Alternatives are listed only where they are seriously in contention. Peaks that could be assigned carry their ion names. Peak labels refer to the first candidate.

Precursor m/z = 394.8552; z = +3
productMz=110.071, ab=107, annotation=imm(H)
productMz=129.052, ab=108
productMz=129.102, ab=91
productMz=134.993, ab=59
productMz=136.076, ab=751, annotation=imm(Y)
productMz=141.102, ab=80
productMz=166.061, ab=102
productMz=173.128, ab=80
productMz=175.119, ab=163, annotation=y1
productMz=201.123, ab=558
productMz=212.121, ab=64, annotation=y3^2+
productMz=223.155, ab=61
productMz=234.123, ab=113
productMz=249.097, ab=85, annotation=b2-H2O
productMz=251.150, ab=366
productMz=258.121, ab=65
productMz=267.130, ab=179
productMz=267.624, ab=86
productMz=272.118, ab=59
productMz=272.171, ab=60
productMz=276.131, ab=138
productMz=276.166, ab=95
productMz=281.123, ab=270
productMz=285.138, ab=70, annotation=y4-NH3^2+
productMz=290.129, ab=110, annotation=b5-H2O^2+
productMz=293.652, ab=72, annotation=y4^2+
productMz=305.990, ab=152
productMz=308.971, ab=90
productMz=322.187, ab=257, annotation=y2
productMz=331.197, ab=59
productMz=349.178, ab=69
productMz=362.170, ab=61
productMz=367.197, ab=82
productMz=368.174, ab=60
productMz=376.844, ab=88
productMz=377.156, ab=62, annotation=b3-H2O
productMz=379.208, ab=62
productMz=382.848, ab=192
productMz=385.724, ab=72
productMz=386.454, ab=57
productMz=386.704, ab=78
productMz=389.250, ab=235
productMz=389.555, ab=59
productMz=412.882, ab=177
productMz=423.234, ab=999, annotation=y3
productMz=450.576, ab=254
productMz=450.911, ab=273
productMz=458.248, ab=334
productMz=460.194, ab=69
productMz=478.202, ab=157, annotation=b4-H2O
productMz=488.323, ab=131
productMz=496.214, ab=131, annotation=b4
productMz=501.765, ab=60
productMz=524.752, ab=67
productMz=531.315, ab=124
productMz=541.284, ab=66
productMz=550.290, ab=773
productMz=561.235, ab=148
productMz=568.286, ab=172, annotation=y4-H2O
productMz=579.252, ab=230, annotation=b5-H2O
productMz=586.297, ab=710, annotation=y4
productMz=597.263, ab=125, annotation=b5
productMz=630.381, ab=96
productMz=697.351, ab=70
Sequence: EHQTTYTFR, 99%
Elemental formula: C52H75N15O17 | Theoretical neutral mass: 1181.5465 Da | Precursor error: -2.3 ppm | Intensity explained: 39% | Protein match: Protocadherin-7 (PCDH7, O60245) | Position in protein: 703-711 | Organism: Homo sapiens

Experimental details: Biological source: Homo sapiens. Digested with trypsin. How were the ions fragmented? By HCD.